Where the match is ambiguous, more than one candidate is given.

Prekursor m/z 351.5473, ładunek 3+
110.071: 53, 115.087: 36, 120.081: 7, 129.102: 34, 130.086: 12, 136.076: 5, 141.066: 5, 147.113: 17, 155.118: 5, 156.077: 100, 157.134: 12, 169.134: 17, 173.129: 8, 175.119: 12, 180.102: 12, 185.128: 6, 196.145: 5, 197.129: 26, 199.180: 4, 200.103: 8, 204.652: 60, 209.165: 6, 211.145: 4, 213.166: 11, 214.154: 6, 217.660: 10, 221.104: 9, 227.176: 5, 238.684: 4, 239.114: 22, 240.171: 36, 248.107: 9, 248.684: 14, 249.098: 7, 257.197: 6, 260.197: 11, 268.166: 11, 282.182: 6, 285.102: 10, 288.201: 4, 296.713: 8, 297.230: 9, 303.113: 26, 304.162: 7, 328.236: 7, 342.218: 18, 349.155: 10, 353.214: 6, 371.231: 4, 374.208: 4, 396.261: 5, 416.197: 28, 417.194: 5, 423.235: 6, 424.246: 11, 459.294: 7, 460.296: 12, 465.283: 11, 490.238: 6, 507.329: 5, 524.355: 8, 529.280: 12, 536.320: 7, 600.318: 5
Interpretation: KKPVALLM[Oxidation]H, 0.99
Molecular formula: C48H85N13O11S | Calculated mass: 1051.6212 Da | Backbone bonds with an ion: 6 of 8 | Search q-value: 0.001 | Neutral mass: 1051.620 Da | Cleavage: one end was not made by the enzyme
What each peak is: 110.071: imm. H | 129.102: b(2)(2+) | 156.077: y(1) | 239.114: y(2)-CH4SO | 240.171: b(2)-NH3 | 257.197: b(2) | 268.166: int(PVA) | 285.102: y(2)-H2O | 303.113: y(2) | 396.261: int(KPVA) | 416.197: y(3) | 465.283: y(4)-CH4SO | 507.329: b(5)-NH3 | 524.355: b(5) | 529.280: y(4) | 536.320: y(5)-CH4SO | 600.318: y(5)

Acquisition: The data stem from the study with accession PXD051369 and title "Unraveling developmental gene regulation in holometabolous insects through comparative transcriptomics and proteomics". This one is from Bombyx mori. Recorded for this sample: material: whole animal; time: egg, freshly laid (white); stage: egg. Proteolysis was carried out with trypsin. MS2 spectra: HCD, acquired on Orbitrap Exploris 480.